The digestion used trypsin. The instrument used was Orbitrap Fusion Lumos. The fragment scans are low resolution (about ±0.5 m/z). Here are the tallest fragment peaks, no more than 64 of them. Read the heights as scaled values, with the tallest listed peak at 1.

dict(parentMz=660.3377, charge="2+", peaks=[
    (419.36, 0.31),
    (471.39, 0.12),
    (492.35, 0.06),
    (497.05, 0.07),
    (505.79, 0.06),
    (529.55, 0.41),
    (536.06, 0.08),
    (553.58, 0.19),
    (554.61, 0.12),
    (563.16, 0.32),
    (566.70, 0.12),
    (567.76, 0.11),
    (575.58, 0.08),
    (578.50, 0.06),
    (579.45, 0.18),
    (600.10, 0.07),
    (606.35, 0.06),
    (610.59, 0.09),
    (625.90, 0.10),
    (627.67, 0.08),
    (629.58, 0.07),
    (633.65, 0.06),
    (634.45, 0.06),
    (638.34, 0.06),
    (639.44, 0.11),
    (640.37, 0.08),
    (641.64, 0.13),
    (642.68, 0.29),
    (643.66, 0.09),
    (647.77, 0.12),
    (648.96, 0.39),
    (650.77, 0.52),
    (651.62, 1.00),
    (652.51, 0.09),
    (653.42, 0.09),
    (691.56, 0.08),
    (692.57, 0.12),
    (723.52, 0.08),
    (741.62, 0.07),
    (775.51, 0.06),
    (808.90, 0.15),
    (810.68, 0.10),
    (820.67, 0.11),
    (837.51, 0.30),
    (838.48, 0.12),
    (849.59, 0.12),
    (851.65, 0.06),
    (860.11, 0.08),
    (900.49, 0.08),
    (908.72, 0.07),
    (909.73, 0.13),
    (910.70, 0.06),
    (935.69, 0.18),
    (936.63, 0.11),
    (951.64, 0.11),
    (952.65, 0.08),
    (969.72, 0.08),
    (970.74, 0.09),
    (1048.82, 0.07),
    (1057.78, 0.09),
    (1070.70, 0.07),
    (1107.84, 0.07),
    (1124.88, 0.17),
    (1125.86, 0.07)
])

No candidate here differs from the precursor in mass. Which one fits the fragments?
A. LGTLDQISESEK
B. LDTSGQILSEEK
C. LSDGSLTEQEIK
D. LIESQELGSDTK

A; LGTLDQISESEK. b and y ion matches: 8 for A, 1 for B, 1 for C and 0 for D.

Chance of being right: 99%
Fragment ions:
651.62 → prec-H2O++
935.69 → y8
579.45 → y5
692.57 → y6
820.67 → y7
936.63 → y8 isotope
810.68 → b8-H2O
610.59 → b6-H2O
575.58 → y10++
723.52 → b7-H2O
741.62 → b7
1048.82 → y9
492.35 → y4